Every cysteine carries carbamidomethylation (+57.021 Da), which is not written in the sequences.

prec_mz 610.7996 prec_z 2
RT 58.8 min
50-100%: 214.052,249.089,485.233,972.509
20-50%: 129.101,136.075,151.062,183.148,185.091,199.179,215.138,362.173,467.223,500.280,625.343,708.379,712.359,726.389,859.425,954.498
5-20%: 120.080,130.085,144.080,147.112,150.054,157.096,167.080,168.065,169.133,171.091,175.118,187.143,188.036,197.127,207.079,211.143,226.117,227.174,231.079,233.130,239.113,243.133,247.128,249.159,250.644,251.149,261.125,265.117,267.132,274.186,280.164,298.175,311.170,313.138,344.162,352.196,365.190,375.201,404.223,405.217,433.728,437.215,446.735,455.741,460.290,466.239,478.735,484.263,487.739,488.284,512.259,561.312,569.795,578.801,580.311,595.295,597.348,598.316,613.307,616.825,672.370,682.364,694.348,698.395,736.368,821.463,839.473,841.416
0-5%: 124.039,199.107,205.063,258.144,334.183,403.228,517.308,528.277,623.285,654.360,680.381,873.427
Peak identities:
- 247.13: y2 +LD
- 485.23: y4 +HT
- 598.32: y5 +I
- 712.36: y6 +N
- 859.43: y7 +F
- 972.51: y8 +L
- 249.09: b2 +TM[+15.9949]
- 362.17: b3 +L
- 623.29: b5 +FN
- 736.37: b6 +I
- 873.43: b7 +H
- 437.22: b7++
- 487.74: b8++ +T
- 467.22: y4-H2O
- 580.31: y5-H2O
- 694.35: y6-H2O
- 841.42: y7-H2O
- 954.50: y8-H2O
- 185.09: b2-CH4SO
- 231.08: b2-H2O
- 298.18: b3-CH4SO
- 344.16: b3-H2O
- 672.37: b6-CH4SO
- 478.74: b8-H2O++
- 578.80: prec-CH4SO++
- 334.18: internal IHT-H2O
- 352.20: internal IHT
- 365.19: internal NIH
- 375.20: internal LFN
- 466.24: internal NIHT
- 488.28: internal LFNI
- 512.26: internal FNIH
- 120.08: F immonium
Top candidate: TM[+15.9949]LFNIHTLD
Assignment confidence: 0.99
Intensity explained: 41%
Cleavages seen: 7 of 9
Measured neutral mass: 1219.585 Da
Order not shown by the fragments: T1-M2, L9-D10

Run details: For digestion, trypsin was used. For these measurements the instrument was Orbitrap Fusion Lumos and fragmentation was done by HCD.